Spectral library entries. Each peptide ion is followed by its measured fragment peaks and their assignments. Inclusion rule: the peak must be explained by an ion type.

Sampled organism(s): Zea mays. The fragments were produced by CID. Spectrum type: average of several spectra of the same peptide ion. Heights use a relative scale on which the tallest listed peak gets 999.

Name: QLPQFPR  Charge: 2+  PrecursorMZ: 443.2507
(272.170 120) "y2+"
(314.159 103) "y5-NH3++"
(322.171 42) "b3-NH3+"
(322.673 225) "y5++"
(401.225 120) "y3-H2O+"
(402.204 71) "y3-NH3+"
(419.234 619) "y3+"
(420.232 96) "y3+ isotope"
(450.230 49) "b4-NH3+"
(529.284 67) "y4-H2O+"
(530.266 425) "y4-NH3+"
(547.290 999) "y4+"
(597.292 52) "b5-NH3+"
(644.341 720) "y5+"
Match confidence: 99%

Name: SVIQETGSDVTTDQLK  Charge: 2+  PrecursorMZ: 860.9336
(258.103 112) "int(QE)"
(300.186 219) "b3+"
(371.184 194) "int(IQE)"
(428.243 375) "b4+"
(503.273 196) "y4+"
(529.289 139) "a5+"
(539.271 137) "b5-H2O+"
(557.284 702) "b5+"
(604.320 336) "y5+"
(640.321 239) "b6-H2O+"
(658.329 465) "b6+"
(697.342 167) "b7-H2O+"
(702.324 341) "y13-H2O++"
(705.367 778) "y6+"
(711.331 711) "y13++"
(715.352 168) "b7+"
(758.868 163) "y14-H2O++"
(759.365 249) "y14-NH3++"
(767.872 930) "y14++"
(804.434 256) "y7+"
(851.914 361) "p-H2O++"
(852.416 431) "p-NH3++"
(917.409 162) "b9+"
(919.460 369) "y8+"
(1006.492 384) "y9+"
(1016.474 158) "b10+"
(1063.511 999) "y10+"
(1164.558 808) "y11+"
(1293.603 484) "y12+"
(1404.631 103) "y13-NH3+"
(1421.655 203) "y13+"
Match confidence: 99%

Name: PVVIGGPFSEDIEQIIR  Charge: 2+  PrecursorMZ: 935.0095
(296.191 999) "b3+"
(409.278 670) "b4+"
(466.290 318) "b5+"
(523.311 364) "b6+"
(529.334 348) "y4+"
(658.370 429) "y5+"
(771.457 313) "y6+"
(787.392 653) "y14++"
(828.438 279) "y15-NH3++"
(836.938 379) "y15++"
(886.487 386) "y7+"
(1102.558 311) "y9+"
(1346.682 304) "y11+"
(1403.690 411) "y12+"
(1460.725 369) "y13+"
Match confidence: 99%

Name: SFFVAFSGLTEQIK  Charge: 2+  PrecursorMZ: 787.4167
(207.108 113) "a2+"
(235.102 133) "b2+"
(382.169 703) "b3+"
(453.241 119) "a4+"
(463.225 102) "b4-H2O+"
(481.236 355) "b4+"
(517.290 141) "y4+"
(524.279 128) "a5+"
(534.263 181) "b5-H2O+"
(552.272 346) "b5+"
(618.333 278) "y5+"
(671.350 96) "a6+"
(699.339 140) "b6+"
(731.418 148) "y6+"
(875.470 926) "y8+"
(1022.538 952) "y9+"
(1093.576 999) "y10+"
(1192.644 259) "y11+"
(1339.712 61) "y12+"
Match confidence: 99%